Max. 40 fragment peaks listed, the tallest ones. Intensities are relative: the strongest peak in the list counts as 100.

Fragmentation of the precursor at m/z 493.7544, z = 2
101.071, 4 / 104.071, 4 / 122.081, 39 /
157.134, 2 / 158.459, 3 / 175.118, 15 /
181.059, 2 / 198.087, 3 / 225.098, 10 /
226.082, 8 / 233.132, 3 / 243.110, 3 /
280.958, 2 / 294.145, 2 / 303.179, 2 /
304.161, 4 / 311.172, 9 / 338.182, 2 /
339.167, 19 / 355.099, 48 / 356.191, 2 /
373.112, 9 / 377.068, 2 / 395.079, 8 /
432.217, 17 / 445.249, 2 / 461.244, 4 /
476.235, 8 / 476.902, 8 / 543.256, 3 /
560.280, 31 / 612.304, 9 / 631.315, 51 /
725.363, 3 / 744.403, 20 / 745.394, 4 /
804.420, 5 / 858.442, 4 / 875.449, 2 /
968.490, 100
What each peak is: 175.118: y1 | 304.161: y2 | 432.217: y3 | 560.280: y4 | 631.315: y5 | 744.403: y6 | 858.442: y7 | 243.110: b2 | 356.191: b3 | 543.256: y4-NH3 | 225.098: b2-H2O | 226.082: b2-NH3 | 338.182: b3-H2O | 339.167: b3-NH3 | 101.071: a1
ID: QNLAQQER
P(correct): 99%
Mods: none | Elemental formula: C39H67N15O15 | Mass error: +0.1 ppm | Bonds covered: 7 of 7 | Species: Escherichia coli | Measured neutral mass: 985.494 Da | Stretches of unproven order: none

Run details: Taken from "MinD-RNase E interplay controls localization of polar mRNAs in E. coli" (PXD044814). In terms of species, the sample is from Escherichia coli. Experimental condition: strain: chi1488 (minicell-producing); material: minicells (cell poles); extract: anti-GFP pull-down of MS2-GFP-bound RNA, on-bead tryptic digest. For digestion, trypsin was used. MS used: Q Exactive Plus. These are deconvoluted peaks, so an ion of higher charge, the precursor included, can appear at its 1+ m/z.